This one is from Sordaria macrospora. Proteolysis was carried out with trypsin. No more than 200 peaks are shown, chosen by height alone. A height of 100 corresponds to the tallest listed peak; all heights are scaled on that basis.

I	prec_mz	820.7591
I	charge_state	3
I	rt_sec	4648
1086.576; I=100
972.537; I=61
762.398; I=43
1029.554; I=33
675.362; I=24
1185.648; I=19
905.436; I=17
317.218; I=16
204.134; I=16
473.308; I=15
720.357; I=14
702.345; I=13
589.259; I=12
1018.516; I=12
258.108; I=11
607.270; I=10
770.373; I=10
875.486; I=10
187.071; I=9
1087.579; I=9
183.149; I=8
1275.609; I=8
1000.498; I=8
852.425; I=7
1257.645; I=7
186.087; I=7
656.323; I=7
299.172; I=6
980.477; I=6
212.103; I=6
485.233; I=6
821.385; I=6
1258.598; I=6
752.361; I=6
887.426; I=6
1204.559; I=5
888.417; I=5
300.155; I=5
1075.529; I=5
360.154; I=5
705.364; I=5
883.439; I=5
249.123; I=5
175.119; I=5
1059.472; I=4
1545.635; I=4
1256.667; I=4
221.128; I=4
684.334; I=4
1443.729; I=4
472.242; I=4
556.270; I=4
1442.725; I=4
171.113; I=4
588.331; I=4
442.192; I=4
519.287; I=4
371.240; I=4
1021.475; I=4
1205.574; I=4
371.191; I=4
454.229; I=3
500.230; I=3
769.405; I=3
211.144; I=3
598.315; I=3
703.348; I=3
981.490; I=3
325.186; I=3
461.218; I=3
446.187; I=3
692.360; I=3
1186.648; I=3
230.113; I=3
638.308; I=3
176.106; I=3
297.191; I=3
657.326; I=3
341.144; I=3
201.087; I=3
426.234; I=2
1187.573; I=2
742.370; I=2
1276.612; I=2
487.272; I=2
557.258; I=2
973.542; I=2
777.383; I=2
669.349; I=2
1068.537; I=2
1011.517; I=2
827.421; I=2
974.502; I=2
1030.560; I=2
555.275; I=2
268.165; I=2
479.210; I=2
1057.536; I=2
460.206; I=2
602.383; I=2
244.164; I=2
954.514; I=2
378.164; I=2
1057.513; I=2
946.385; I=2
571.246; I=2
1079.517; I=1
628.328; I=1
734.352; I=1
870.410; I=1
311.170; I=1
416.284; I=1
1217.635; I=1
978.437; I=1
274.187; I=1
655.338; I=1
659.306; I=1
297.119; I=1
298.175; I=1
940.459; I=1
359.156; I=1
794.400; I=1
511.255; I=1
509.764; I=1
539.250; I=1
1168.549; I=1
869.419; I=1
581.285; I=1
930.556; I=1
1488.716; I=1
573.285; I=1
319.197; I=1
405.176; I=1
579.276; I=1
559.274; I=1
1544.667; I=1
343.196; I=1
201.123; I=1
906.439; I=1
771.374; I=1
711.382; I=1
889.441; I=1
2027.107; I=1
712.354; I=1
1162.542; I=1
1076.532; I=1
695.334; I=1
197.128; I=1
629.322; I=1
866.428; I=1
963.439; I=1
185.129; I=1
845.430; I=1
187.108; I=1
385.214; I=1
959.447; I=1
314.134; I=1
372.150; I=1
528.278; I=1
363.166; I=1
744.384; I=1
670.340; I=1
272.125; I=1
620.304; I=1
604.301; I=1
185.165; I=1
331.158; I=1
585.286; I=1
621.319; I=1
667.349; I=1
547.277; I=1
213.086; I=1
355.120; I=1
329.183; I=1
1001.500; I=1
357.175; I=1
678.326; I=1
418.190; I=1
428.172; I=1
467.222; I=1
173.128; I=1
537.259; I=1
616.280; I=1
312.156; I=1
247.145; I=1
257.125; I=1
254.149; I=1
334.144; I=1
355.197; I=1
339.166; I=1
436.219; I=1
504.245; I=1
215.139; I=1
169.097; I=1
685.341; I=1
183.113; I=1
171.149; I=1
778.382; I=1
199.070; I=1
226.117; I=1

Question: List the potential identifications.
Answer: {"FTETGAIGQIGEAVGGPLSSDGVIGK": "99%"}

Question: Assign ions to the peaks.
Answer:
m/z 171.11: internal IG
m/z 173.13: internal LS-CO
m/z 183.11: internal LS-H2O
m/z 183.15: internal PL-CO
m/z 185.13: internal AI
m/z 186.09: internal GQ
m/z 187.07: internal GE
m/z 187.11: y2-NH3
m/z 201.09: internal EA
m/z 201.12: internal LS
m/z 204.13: y2
m/z 211.14: internal PL
m/z 212.10: internal GGP
m/z 221.13: a2
m/z 230.11: internal TGA
m/z 249.12: b2
m/z 258.11: internal GEA
m/z 268.17: internal GPL
m/z 272.13: internal DGV
m/z 298.18: internal PLS
m/z 299.17: internal IGQ
m/z 300.16: internal IGE
m/z 311.17: internal VGGP
m/z 317.22: y3
m/z 325.19: internal GGPL
m/z 329.18: y7-H2O++
m/z 343.20: internal TGAI
m/z 355.20: internal GPLS
m/z 357.18: internal GEAV
m/z 359.16: internal ETGA
m/z 360.15: b3-H2O
m/z 371.19: internal IGEA
m/z 378.16: b3
m/z 416.28: y4
m/z 473.31: y5
m/z 479.21: b4
m/z 557.26: internal PLSSDG
m/z 579.28: a6
m/z 588.33: y6
m/z 589.26: b6-H2O
m/z 607.27: b6
m/z 675.36: y7
m/z 692.36: a7
m/z 702.35: b7-H2O
m/z 703.35: b7-H2O isotope
m/z 720.36: b7
m/z 744.38: y8-H2O
m/z 762.40: y8
m/z 769.41: y17-H2O++
m/z 777.38: b8
m/z 778.38: b8 isotope
m/z 875.49: y9
m/z 887.43: b9-H2O
m/z 888.42: b9-NH3
m/z 905.44: b9
m/z 906.44: b9 isotope
m/z 954.51: y10-H2O
m/z 972.54: y10
m/z 973.54: y10 isotope
m/z 1000.50: b10-H2O
m/z 1001.50: b10-H2O isotope
m/z 1018.52: b10
m/z 1029.55: y11
m/z 1030.56: y11 isotope
m/z 1057.54: b11-H2O
m/z 1075.53: b11
m/z 1076.53: b11 isotope
m/z 1086.58: y12
m/z 1087.58: y12 isotope
m/z 1185.65: y13
m/z 1186.65: y13 isotope
m/z 1187.57: b12-NH3
m/z 1204.56: b12
m/z 1256.67: y14
m/z 1258.60: b13-NH3
m/z 1275.61: b13
m/z 1276.61: b13 isotope
m/z 1442.73: y16
m/z 1443.73: y16 isotope
m/z 1488.72: b16

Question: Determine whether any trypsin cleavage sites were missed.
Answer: Zero missed sites.

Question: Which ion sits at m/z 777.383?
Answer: The peak at m/z 777.383 belongs to b8, i.e. the first 8 residues (FTETGAIG), charge 1+.